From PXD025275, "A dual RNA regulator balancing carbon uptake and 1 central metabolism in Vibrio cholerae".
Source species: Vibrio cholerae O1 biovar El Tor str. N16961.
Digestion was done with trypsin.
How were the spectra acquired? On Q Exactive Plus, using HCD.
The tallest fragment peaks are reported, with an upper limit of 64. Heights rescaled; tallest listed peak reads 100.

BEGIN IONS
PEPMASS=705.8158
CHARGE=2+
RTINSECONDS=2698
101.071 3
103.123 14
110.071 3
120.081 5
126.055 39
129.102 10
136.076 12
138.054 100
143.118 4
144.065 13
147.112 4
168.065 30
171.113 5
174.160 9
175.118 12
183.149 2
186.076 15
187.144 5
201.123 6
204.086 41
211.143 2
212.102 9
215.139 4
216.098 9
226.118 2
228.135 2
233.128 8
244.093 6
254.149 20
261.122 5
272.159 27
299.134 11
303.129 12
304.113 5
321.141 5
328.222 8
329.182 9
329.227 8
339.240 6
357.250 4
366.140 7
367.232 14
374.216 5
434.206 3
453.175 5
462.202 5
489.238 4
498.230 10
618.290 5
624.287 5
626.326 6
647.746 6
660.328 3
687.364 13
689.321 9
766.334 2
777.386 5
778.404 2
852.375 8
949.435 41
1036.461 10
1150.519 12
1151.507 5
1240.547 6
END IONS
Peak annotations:
mz,ion
175.118,y1 +R
374.216,y3 +AQ
489.238,y4 +D
618.290,y5 +E
689.321,y6 +A
852.375,y7 +Y
949.435,y8 +P
1036.461,y9 +S
1150.519,y10 +N
624.287,y11++ +P
261.122,b2 +YP
462.202,b4 +NS
233.128,a2
299.134,int PNS
101.071,immonium Q
136.076,immonium Y
Peptide: YPNSPYAEDAQR
Posterior probability: 99%
Other contenders: none
PTMs: none
Formula: C61H87N17O22
Mass error: -2.9 ppm
Intensity explained: 23%
Cleavages seen: 10 of 11
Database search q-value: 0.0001
Precursor neutral mass: 1409.617 Da